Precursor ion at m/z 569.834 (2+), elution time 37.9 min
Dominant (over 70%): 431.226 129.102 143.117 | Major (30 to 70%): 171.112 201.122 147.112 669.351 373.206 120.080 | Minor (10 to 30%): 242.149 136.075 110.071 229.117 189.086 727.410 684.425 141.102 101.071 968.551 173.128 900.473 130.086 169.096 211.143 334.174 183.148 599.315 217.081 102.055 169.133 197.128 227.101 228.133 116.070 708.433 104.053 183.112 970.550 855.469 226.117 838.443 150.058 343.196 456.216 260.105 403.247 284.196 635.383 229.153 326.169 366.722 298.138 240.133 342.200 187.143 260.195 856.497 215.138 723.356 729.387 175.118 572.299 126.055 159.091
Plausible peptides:
1) AVIQKPAPPFA (0.99)
Modified residues: none
Elemental formula: C55H87N13O13
Backbone bonds with an ion: 6 of 10
Neutral mass: 1137.653 Da
Peak annotations: y(4) at 431.23, a(2) at 143.12, b(2) at 171.11, imm F at 120.08, y(7) at 727.41, imm Q at 101.07, y(9) at 968.55, y(3) at 334.17, y(6) at 599.32, b(7) at 708.43, y(8) at 855.47, y(8)-NH3 at 838.44, b(8)++ at 403.25, b(3) at 284.20

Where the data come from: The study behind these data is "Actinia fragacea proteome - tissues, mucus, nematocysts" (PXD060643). The sample derives from Actinia fragacea. Recorded for this sample: extract: SDT buffer protein extract, trypsin digest. Protease used: trypsin. Note that the data were acquired on Q Exactive HF with HCD fragmentation.